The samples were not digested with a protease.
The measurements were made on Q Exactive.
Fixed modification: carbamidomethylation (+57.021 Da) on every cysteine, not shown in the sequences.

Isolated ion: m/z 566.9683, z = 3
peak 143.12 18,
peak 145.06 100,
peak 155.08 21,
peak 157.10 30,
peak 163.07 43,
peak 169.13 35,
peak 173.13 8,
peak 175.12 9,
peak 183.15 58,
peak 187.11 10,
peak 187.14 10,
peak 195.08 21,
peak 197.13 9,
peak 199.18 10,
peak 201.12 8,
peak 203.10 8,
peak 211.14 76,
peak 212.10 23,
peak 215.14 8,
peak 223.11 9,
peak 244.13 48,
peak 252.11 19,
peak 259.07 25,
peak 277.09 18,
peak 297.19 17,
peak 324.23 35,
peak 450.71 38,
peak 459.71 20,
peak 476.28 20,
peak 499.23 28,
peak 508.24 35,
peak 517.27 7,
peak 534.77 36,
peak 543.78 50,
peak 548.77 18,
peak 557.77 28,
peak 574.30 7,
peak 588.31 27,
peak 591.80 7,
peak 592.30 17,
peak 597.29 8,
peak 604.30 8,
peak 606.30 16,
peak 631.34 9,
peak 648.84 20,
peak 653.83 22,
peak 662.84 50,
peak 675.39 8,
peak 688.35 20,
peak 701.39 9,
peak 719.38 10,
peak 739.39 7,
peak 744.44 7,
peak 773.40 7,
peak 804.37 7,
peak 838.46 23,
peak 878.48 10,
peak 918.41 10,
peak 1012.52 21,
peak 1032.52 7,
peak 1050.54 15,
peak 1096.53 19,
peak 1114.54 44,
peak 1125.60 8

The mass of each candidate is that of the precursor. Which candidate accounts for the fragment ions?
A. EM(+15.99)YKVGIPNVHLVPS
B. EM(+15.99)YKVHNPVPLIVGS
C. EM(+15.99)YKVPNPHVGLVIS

Candidate B. Matched b and y ions stand at 3 for A, 11 for B and 2 for C.

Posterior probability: 99%
Peak annotations:
* 145.06 = y2-H2O
* 157.10 = VG internal
* 163.07 = y2
* 169.13 = PV-CO internal
* 183.15 = PL-CO internal
* 197.13 = PV internal
* 211.14 = PL internal
* 212.10 = NP internal
* 244.13 = y3-H2O
* 252.11 = HN internal
* 259.07 = b2-H2O
* 277.09 = b2
* 324.23 = PLI internal
* 450.71 = b7-H2O 2+
* 459.71 = b7 2+
* 499.23 = b8-H2O 2+
* 508.24 = b8 2+
* 548.77 = b9-H2O 2+
* 557.77 = b9 2+
* 597.29 = b10-H2O 2+
* 606.30 = b10 2+
* 653.83 = b11-H2O 2+
* 662.84 = b11 2+
* 719.38 = b12 2+
* 804.37 = b6
* 918.41 = b7
* 1050.54 = b9-CH4SO
* 1096.53 = b9-H2O
* 1114.54 = b9